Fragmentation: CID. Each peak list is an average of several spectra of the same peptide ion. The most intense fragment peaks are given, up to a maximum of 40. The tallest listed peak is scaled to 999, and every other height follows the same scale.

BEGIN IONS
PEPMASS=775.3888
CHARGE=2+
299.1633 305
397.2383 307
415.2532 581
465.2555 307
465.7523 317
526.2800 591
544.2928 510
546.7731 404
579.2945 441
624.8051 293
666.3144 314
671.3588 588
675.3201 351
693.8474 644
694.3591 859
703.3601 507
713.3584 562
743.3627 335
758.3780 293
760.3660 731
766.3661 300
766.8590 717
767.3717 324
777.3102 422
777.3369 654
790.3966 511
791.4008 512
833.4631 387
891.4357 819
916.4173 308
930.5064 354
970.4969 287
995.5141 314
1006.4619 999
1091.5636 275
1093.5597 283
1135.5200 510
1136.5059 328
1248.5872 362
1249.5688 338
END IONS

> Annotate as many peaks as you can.
299.1633 is internal ANL | 397.2383 is b4-H2O+ | 415.2532 is b4+ | 526.2800 is b5-H2O+ | 544.2928 is b5+ | 624.8051 is y12++ | 666.3144 is y13-H2O++ | 675.3201 is y13++ | 703.3601 is y7+ | 760.3660 is b7+ | 766.3661 is precursor-H2O++ | 766.8590 is precursor-NH3++ | 767.3717 is precursor-NH3++ 13C | 790.3966 is y8+ | 791.4008 is y8+ 13C | 891.4357 is y9+ | 916.4173 is b9-H2O+ | 1006.4619 is y10+ | 1135.5200 is y11+ | 1136.5059 is y11+ 13C | 1248.5872 is y12+

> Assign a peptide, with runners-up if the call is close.
* SLTLEDTSSNANLGK, high

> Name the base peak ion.
The peak at m/z 1006.4619 is y10+: the last 10 residues (DTSSNANLGK), charge 1+.

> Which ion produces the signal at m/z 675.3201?
The peak at m/z 675.3201 is the ion y13++, which here means the last 13 residues (TLEDTSSNANLGK), charge 2+.

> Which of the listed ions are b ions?
b4, b5 and b7.